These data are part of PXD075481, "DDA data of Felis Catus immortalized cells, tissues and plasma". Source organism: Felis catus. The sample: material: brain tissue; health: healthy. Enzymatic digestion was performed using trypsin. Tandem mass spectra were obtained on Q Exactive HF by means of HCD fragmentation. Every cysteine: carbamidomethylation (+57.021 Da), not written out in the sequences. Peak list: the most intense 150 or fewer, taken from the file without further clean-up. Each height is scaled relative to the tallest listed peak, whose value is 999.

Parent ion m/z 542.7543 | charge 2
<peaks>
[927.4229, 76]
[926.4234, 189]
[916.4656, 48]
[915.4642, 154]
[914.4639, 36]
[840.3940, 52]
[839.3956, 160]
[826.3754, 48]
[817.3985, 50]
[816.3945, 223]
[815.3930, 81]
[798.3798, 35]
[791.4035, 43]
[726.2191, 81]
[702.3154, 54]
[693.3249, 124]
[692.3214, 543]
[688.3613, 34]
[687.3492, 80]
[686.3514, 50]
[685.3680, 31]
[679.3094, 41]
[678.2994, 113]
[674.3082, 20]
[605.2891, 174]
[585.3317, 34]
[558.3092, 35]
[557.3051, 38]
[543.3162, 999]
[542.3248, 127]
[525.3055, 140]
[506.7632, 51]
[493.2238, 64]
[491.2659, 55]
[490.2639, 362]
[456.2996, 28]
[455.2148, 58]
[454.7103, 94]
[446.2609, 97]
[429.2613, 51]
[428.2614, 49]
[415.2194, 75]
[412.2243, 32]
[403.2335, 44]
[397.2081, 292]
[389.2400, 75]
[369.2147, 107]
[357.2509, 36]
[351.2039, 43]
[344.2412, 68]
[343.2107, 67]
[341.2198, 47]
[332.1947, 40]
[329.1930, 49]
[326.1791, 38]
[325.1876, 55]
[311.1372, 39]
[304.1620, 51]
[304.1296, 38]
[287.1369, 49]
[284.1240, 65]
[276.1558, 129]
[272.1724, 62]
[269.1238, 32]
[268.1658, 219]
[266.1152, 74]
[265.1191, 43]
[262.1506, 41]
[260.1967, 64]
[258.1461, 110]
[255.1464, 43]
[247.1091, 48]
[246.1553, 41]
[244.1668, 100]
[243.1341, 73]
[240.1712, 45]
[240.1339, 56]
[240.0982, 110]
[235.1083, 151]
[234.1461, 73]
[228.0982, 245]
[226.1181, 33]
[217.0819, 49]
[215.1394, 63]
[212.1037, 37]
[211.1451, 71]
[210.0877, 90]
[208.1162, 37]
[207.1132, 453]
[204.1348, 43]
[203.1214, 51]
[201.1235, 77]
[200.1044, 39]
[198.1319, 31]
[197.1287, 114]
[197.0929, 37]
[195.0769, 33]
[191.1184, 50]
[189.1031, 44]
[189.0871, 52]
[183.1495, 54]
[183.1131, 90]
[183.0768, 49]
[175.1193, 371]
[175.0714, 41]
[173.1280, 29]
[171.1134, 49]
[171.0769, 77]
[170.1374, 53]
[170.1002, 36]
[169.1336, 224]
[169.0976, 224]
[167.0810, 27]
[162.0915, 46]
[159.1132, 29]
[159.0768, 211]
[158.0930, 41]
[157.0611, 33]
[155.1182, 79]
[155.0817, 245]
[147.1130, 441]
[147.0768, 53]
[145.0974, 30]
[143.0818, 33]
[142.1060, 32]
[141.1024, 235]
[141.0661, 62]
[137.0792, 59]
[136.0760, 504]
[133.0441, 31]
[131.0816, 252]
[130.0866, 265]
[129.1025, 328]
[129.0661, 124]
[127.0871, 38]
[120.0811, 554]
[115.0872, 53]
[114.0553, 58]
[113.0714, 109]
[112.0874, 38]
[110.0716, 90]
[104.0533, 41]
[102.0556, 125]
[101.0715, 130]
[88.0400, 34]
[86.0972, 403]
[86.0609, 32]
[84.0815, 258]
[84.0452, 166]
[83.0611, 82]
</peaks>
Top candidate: ASSFSDSVER [99%]
Formula: C44H69N13O19
Precursor error: +9.9 ppm
Cleavages seen: 8 of 9
Protein: Oxysterol-binding protein (OSBPL1A, A0ABI7WE52)
Protein positions: 593-602
Taxon: Felis catus
Neutral mass: 1083.494 Da
Fragment annotation: 84.05 is immonium E-H2O, 88.04 is immonium D, 102.06 is immonium E, 112.09 is immonium R-NH3, 120.08 is immonium F, 131.08 is a2, 141.07 is b2-H2O, 158.09 is y1-NH3, 159.08 is b2, 175.12 is y1, 228.10 is b3-H2O, 287.14 is y2-NH3, 304.16 is y2, 403.23 is y3, 454.71 is y8-H2O^2+, 455.21 is y8-H2O^2+ isotope, 490.26 is y4, 491.27 is y4 isotope, 605.29 is y5, 674.31 is y6-H2O, 692.32 is y6, 693.32 is y6 isotope, 839.40 is y7, 840.39 is y7 isotope, 926.42 is y8, 927.42 is y8 isotope
Probably mixed in: APVEEEVGPR (2+), giving 169.10 is b2, 268.17 is b3, 272.17 is y2, 329.19 is y3, 397.21 is b4, 428.26 is y4, 557.31 is y5, 686.35 is y6, 815.39 is y7, 914.46 is y8